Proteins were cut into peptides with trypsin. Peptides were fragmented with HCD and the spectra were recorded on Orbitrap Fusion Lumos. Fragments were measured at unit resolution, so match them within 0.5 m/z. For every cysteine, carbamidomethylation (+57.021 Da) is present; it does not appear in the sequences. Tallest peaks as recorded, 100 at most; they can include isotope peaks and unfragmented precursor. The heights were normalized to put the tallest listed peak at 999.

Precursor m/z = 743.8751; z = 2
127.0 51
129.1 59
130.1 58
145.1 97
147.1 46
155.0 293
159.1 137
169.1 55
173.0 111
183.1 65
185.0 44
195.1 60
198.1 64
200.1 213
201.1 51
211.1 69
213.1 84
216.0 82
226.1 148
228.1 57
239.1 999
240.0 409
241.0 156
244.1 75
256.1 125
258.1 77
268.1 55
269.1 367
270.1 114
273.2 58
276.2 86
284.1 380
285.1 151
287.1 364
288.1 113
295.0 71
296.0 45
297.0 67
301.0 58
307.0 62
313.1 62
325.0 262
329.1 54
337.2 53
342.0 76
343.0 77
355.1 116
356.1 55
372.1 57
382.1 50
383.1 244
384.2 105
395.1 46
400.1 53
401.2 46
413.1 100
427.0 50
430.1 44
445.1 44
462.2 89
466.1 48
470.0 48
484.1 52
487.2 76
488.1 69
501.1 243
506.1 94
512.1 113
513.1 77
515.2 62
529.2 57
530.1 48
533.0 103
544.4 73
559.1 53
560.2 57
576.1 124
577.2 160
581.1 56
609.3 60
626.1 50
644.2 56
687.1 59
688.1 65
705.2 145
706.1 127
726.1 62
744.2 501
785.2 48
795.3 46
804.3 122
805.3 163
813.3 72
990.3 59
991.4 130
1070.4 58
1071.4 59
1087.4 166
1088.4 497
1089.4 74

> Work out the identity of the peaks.
129.1 y1-H2O, 145.1 a2, 147.1 y1, 155.0 b2-H2O, 159.1 Imm-W, 173.0 b2, 258.1 y2-H2O, 269.1 b3-H2O, 287.1 b3, 372.1 a4, 382.1 b4-H2O, 383.1 b4-NH3, 400.1 b4, 445.1 y3-NH3, 462.2 y3, 559.1 y4-NH3, 576.1 y4, 705.2 y5, 804.3 y6, 990.3 y7, 1070.4 y8-NH3, 1087.4 y8

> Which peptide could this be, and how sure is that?
1. ATNLPWVENWEK	firm

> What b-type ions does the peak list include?
b2, b3 and b4.

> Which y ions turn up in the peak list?
y1, y3, y4, y5, y6, y7 and y8.

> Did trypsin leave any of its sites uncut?
There are none.